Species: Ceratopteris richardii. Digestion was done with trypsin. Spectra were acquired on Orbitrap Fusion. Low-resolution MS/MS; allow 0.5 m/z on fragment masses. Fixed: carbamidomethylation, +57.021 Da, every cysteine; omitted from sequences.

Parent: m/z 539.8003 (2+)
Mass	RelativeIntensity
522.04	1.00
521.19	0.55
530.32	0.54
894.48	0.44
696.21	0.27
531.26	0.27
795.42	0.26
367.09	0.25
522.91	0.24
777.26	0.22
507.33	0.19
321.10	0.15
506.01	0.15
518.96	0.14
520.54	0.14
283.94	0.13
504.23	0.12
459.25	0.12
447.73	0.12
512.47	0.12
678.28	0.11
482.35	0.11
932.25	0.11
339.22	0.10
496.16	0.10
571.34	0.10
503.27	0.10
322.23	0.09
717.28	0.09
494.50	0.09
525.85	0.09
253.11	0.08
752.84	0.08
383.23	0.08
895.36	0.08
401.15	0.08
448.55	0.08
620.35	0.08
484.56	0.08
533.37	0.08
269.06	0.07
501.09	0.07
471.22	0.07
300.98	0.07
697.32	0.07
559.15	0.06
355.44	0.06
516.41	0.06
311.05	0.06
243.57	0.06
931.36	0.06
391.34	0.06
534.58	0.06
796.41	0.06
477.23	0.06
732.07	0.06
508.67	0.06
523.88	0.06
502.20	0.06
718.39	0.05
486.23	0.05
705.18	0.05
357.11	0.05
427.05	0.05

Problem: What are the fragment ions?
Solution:
mz,ion
696.21,y5
795.42,y6
894.48,y7
447.73,y7++
504.23,y8++
283.94,b3
383.23,b4
530.32,b5
932.25,b8
678.28,y5-H2O
777.26,y6-H2O
697.32,y5 isotope
796.41,y6 isotope
895.36,y7 isotope

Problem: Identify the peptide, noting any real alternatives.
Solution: ALVVFDWTK
Confidence: 99%

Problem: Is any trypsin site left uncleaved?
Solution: It has none.

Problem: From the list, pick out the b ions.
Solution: b3, b4, b5 and b8.

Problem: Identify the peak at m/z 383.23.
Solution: m/z 383.23 is b4: the first 4 residues (ALVV), charge 1+.